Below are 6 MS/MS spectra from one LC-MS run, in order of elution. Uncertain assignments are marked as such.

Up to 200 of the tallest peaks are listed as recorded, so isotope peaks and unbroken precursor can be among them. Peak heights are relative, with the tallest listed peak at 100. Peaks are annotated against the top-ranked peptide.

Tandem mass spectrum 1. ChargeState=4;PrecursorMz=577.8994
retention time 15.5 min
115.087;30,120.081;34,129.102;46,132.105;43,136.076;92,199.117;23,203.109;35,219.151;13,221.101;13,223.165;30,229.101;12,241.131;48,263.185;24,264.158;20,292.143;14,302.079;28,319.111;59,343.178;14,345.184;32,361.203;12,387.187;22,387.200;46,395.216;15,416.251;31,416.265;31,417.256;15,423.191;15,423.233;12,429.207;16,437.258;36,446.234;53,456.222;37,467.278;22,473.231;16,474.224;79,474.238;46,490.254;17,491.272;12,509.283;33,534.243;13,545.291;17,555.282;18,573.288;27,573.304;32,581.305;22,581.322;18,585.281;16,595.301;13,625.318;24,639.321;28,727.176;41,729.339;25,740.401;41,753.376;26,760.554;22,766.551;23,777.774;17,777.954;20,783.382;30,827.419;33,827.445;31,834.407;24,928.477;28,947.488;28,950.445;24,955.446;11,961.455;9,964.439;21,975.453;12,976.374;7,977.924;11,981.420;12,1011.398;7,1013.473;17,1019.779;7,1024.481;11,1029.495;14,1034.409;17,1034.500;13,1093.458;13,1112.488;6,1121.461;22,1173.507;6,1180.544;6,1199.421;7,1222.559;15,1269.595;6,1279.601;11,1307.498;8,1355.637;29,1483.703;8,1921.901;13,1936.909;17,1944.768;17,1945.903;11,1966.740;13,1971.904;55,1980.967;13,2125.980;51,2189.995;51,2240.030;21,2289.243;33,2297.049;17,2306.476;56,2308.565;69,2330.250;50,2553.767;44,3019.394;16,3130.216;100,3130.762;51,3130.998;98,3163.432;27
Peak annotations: none
Candidate peptides: no confident match

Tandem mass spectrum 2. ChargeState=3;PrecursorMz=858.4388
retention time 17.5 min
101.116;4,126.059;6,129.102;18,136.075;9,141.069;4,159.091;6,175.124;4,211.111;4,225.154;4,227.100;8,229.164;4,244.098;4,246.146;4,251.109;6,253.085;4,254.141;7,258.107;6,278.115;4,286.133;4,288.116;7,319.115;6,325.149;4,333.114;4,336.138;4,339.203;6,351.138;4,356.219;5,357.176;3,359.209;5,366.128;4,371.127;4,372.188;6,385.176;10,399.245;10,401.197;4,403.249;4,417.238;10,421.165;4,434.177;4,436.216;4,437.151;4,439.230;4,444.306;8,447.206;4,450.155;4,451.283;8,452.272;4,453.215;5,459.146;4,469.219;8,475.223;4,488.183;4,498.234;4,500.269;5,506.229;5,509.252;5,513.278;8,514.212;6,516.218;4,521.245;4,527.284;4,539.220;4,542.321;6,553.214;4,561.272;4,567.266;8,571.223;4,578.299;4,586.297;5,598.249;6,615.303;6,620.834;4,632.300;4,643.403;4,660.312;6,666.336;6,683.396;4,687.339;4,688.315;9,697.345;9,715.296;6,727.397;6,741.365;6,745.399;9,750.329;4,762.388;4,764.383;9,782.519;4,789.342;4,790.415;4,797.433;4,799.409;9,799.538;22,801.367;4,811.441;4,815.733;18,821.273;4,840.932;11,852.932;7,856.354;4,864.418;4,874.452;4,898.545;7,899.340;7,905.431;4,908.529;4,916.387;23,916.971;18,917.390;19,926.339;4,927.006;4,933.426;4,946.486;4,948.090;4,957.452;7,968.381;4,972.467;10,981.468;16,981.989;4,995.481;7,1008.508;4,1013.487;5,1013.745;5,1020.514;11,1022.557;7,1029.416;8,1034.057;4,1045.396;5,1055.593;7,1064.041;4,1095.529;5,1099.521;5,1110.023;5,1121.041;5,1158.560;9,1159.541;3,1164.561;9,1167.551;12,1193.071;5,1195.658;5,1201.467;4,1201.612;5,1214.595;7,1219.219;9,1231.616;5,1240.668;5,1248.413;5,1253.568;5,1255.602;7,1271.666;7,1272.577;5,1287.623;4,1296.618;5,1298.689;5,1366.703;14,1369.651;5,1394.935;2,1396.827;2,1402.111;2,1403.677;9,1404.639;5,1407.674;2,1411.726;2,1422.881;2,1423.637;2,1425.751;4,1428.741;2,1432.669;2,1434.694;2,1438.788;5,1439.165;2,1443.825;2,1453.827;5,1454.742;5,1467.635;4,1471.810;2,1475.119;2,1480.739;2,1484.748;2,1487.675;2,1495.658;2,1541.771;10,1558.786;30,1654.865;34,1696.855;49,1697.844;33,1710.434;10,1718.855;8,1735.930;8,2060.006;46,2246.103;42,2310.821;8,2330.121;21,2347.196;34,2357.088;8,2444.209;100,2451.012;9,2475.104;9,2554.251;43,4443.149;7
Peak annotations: 227.100 -> b2, 278.115 -> y3, 439.230 -> y8(2+), 500.269 -> b9(2+), 764.383 -> y7, 905.431 -> b16(2+), 972.467 -> y18-NH3(2+), 981.468 -> b9-H2O, 1095.529 -> b10-H2O, 1110.023 -> y20(2+), 1454.742 -> b13, 1696.855 -> b15, 1697.844 -> b15 isotope, 2060.006 -> b18, 2330.121 -> y21-NH3, 2347.196 -> y21, 2444.209 -> y22
Candidate peptides:
1. EPKEEAITTNEVINQLLHHVGAM (45%)

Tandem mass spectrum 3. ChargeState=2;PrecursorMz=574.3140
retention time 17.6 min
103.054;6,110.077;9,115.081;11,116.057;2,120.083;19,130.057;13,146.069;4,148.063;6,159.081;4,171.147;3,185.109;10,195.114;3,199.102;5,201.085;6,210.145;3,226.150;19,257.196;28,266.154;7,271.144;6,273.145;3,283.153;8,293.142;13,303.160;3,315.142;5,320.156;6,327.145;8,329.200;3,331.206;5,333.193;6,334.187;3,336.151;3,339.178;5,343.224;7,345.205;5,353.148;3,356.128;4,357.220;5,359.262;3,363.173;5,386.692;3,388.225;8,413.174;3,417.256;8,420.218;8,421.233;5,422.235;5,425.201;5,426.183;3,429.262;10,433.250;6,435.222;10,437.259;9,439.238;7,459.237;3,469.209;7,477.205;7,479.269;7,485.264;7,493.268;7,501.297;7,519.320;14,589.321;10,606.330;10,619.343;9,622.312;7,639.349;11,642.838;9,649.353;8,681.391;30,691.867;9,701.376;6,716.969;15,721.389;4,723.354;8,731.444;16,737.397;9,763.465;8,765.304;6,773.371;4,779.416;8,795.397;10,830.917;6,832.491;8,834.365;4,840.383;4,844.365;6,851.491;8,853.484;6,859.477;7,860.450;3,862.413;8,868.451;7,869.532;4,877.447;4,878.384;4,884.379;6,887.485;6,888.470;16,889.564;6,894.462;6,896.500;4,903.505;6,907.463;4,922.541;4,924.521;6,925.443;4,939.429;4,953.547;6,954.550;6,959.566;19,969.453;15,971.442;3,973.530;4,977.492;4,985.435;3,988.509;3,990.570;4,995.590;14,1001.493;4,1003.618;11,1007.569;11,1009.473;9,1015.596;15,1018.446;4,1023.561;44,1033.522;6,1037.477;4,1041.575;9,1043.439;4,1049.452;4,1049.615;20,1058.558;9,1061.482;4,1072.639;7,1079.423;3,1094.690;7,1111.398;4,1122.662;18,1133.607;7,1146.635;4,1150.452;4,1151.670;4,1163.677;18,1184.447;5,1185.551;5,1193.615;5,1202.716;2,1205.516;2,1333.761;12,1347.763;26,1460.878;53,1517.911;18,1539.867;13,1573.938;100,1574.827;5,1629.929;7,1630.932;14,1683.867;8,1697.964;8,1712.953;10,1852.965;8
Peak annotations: none
Candidate peptides: no peptide assigned

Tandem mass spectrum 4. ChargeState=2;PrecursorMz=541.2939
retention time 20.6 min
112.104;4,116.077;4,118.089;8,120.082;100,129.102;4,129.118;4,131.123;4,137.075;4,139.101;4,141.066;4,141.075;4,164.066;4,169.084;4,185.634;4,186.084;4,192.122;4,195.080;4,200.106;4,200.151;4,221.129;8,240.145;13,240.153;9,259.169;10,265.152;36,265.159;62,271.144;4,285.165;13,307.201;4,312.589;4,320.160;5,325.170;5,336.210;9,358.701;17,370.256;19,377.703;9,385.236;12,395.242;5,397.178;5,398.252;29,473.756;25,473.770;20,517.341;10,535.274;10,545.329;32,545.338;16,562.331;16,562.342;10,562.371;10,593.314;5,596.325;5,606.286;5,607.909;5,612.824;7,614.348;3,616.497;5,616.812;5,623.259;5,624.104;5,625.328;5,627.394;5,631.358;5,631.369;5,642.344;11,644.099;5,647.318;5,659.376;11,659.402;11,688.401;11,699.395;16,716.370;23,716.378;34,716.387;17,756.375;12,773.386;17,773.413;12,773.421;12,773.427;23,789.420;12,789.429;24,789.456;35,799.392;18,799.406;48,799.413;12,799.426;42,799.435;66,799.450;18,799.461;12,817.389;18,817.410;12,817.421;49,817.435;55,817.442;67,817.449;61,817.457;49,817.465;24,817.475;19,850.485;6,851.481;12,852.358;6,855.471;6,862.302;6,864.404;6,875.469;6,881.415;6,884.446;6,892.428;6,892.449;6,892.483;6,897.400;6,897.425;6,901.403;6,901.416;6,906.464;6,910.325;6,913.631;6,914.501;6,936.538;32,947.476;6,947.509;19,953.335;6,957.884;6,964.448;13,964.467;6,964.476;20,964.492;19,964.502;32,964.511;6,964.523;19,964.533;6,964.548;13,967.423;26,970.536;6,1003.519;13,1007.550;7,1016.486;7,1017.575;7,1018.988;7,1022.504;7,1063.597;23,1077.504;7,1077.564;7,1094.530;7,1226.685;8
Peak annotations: 118.089 -> y1, 120.082 -> imm(F), 129.118 -> a1, 265.152 -> y2, 285.165 -> b2, 358.701 -> b6(2+), 370.256 -> a3, 398.252 -> b3, 473.756 -> b8-H2O(2+), 545.329 -> b4, 631.369 -> a5, 642.344 -> b5-NH3, 659.376 -> b5, 688.401 -> a6, 716.387 -> b6, 789.429 -> a7, 799.426 -> b7-H2O, 817.435 -> b7, 947.476 -> b8-NH3, 964.502 -> b8
Candidate peptides:
1. RQIFNGTFV (95%)
Error: +1.5 ppm
Matched intensity: 25%
Backbone bonds with an ion: 7 of 8
Protein match: Large ribosomal subunit protein uL30 (RPL7, P18124)
Location: 115-123
Residues the ladder does not order: R1-Q2

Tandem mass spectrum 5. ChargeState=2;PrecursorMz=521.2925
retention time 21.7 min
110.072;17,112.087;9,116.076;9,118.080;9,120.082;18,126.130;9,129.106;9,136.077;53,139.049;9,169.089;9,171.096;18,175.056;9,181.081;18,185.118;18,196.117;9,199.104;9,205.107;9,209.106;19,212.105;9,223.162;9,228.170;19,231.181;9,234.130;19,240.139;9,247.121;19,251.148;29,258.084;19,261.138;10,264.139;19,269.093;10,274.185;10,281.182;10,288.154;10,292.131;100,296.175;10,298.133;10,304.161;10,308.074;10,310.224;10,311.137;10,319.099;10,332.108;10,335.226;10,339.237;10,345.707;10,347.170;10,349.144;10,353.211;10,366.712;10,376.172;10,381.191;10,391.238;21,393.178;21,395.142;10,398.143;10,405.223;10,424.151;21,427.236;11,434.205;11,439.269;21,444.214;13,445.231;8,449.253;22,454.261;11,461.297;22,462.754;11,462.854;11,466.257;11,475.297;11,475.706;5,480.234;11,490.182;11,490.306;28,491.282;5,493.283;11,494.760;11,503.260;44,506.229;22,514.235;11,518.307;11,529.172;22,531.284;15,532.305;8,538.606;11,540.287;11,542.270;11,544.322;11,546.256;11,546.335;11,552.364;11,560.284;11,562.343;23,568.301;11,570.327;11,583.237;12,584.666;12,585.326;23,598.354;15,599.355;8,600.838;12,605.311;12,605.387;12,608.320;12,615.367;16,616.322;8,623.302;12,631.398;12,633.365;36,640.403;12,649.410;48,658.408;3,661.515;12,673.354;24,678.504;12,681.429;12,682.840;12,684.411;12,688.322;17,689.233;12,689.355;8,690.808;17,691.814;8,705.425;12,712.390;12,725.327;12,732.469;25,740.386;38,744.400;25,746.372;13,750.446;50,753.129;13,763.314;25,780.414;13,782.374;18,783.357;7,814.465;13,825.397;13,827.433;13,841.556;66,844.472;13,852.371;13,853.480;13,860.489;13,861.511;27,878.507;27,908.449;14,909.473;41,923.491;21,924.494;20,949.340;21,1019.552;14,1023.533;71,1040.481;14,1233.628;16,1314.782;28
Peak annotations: 110.072 -> imm(H), 136.077 -> imm(Y), 264.139 -> a2, 292.131 -> b2, 366.712 -> y7-H2O(2+), 393.178 -> b3, 427.236 -> b7(2+), 439.269 -> y4, 449.253 -> int. TPLH, 461.297 -> int. PLHL, 462.754 -> b8(2+), 552.364 -> y5, 585.326 -> b5-H2O, 649.410 -> y6, 712.390 -> a6, 732.469 -> y7-H2O, 740.386 -> b6, 750.446 -> y7, 853.480 -> b7, 860.489 -> y8-H2O, 861.511 -> y8-NH3, 878.507 -> y8
Candidate peptides:
1. YQTPLHLAV (99%)
Error: +4.8 ppm
Matched intensity: 24%
Backbone bonds with an ion: 8 of 8
Protein match: Nuclear factor NF-kappa-B p105 subunit (NFKB1, P19838)
Location: 582-590
Residues the ladder does not order: none

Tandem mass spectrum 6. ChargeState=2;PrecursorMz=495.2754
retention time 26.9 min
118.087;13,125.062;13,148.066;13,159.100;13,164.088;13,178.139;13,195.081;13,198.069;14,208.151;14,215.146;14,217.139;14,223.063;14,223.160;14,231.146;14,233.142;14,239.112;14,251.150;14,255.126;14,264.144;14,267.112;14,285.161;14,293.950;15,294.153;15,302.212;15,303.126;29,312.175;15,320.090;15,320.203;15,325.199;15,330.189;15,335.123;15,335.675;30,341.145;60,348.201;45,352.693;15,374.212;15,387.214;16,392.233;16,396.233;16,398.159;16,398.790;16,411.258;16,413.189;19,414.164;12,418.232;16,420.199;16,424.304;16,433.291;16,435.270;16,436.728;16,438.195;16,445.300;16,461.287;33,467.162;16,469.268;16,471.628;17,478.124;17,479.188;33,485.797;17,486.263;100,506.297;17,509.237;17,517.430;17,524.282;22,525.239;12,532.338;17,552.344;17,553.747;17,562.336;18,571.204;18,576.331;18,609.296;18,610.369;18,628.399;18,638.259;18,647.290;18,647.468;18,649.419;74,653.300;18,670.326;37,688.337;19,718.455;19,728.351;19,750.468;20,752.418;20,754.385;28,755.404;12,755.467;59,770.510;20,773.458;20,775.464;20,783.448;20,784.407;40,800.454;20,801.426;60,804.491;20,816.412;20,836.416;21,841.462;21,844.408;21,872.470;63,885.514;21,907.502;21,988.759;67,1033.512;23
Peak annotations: 118.087 -> y1, 223.063 -> b2-NH3, 302.212 -> y3, 325.199 -> y6(2+), 335.675 -> b6-H2O(2+), 341.145 -> b3, 348.201 -> int. PLH, 420.199 -> b4-H2O, 435.270 -> int. LHLA, 436.728 -> b8(2+), 438.195 -> b4, 461.287 -> int. PLHL, 486.263 -> precursor-H2O(2+), 552.344 -> y5, 649.419 -> y6, 670.326 -> b6-H2O, 688.337 -> b6, 750.468 -> y7, 784.407 -> b7-NH3, 801.426 -> b7, 872.470 -> b8
Candidate peptides:
1. (-17.03)-QQTPLHLAV (75%)

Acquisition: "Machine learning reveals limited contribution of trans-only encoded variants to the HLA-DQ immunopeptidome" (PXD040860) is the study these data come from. The sample under study is from Homo sapiens. HLA-DQ-bound peptides were purified with an HLA-DQ-specific antibody from 16 HLA-homozygous B lymphoblastoid cell lines covering 14 frequent HLA-DQ molecules. The data were used to train and evaluate a peptide presentation predictor and to test whether trans-only HLA-DQ alpha/beta variants contribute to the HLA-DQ immunopeptidome. Each cell line's eluate was fractionated by reversed-phase HPLC, and each fraction was run separately. Recorded for this sample: run type: fraction series; strain: IHW09093; material: HLA-homozygous B lymphoblastoid cells; medium: RPMI with 15% fetal bovine serum and sodium pyruvate; extract: HLA-DQ-bound peptides (SPVL3 antibody affinity eluate); fraction: RP-HPLC fraction 22. Undigested sample; no protease applied. The spectra were recorded on TripleTOF 5600.